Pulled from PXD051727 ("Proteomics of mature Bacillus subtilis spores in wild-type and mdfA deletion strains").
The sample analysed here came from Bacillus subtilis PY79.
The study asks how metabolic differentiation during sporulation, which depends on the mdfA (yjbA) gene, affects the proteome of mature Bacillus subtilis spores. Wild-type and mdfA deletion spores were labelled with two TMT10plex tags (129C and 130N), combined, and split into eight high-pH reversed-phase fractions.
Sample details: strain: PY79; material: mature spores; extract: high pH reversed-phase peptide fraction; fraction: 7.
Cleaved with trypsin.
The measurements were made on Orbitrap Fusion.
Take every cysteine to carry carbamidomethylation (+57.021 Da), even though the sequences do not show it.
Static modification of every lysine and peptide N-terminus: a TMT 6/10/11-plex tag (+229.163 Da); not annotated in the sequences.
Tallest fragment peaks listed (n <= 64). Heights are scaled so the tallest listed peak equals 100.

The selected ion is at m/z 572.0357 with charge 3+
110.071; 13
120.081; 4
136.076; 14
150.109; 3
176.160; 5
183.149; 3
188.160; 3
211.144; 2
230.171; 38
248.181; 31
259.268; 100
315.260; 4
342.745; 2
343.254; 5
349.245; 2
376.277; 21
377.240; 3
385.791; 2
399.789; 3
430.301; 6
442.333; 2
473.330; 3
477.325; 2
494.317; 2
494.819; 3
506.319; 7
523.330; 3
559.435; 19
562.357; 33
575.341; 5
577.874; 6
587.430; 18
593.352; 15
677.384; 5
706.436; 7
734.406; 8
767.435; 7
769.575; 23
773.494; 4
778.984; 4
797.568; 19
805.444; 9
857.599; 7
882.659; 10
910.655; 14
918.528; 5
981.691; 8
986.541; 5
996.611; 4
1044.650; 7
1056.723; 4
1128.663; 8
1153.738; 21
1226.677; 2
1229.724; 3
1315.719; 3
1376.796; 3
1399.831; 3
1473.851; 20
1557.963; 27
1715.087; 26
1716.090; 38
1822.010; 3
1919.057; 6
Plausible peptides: {"KPIIAGNWK": "99%"}
Modified residues: only the fixed ones; Monoisotopic mass: 1713.0910 Da; Intensity explained: 29%; Taxon: Bacillus subtilis; Neutral mass: 1713.085 Da; Order taken from the database: G6-N7
Explained peaks: whole tag (230.171); b2^2+ (342.745); y1 (376.277); a1 (559.435); y2 (562.357); b1 (587.430); a3 (769.575); b3 (797.568); a4 (882.659); b4 (910.655); b5 (981.691)